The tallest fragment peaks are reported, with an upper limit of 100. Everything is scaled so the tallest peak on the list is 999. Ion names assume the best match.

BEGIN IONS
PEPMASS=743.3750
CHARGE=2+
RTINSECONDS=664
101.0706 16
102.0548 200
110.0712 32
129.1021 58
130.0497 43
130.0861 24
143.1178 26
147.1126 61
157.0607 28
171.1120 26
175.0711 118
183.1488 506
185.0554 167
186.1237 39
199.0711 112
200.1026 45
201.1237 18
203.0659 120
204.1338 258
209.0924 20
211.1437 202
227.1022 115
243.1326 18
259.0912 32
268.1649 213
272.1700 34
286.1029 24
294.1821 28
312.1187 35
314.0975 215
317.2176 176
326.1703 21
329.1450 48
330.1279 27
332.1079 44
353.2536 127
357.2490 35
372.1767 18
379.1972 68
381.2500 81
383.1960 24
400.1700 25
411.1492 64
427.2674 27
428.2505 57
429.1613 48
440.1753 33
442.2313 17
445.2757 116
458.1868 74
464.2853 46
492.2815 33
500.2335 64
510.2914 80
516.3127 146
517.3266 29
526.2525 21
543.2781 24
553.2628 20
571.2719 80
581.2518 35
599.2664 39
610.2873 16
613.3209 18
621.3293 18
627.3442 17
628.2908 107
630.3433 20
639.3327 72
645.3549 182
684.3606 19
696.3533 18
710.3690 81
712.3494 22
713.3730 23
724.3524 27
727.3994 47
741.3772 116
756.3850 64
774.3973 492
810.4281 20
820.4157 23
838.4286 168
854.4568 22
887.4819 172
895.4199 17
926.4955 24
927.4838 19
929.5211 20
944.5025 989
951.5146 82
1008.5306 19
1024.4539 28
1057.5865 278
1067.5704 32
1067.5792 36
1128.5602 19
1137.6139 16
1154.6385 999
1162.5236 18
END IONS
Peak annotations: 147.1126 y1 +K, 204.1338 y2 +G, 317.2176 y3 +I, 445.2757 y4 +Q, 516.3127 y5 +A, 645.3549 y6 +E, 774.3973 y7 +E, 887.4819 y8 +I, 944.5025 y9 +G, 1057.5865 y10 +L, 1154.6385 y11 +P, 203.0659 b2 +DS, 332.1079 b3 +E, 429.1613 b4 +P, 599.2664 b6 +LG, 712.3494 b7 +I, 129.1021 y1-H2O, 130.0861 y1-NH3, 186.1237 y2-H2O, 427.2674 y4-H2O, 428.2505 y4-NH3, 627.3442 y6-H2O, 756.3850 y7-H2O, 926.4955 y9-H2O, 927.4838 y9-NH3, 1137.6139 y11-NH3, 185.0554 b2-H2O, 314.0975 b3-H2O, 411.1492 b4-H2O, 581.2518 b6-H2O, 175.0711 a2, 571.2719 a6, 143.1178 LG-CO internal, 171.1120 LG internal, 183.1488 PL-CO internal, 200.1026 AQ internal, 209.0924 EP-H2O internal, 211.1437 PL internal, 227.1022 EP internal, 243.1326 IE internal, 259.0912 EE internal, 268.1649 PLG internal, 312.1187 EEA-H2O internal, 329.1450 EAQ internal, 330.1279 EEA internal, 372.1767 IEE internal, 381.2500 PLGI internal, 442.2313 EAQI internal, 458.1868 EEAQ internal, 510.2914 PLGIE internal, 639.3327 PLGIEE internal, 101.0706 Imm-Q, 102.0548 Imm-E
Best match: DSEPLGIEEAQIGK (99%)
PTMs: none; Theoretical neutral mass: 1484.7359 Da; Share of listed intensity explained: 79%; Bond coverage: 12 of 13; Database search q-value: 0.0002; Neutral mass: 1484.735 Da; Order not fixed by the main ion series: D1-S2

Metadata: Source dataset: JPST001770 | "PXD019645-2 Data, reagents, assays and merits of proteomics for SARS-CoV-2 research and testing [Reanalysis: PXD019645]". The protease used was trypsin. The data come from Orbitrap Fusion Lumos.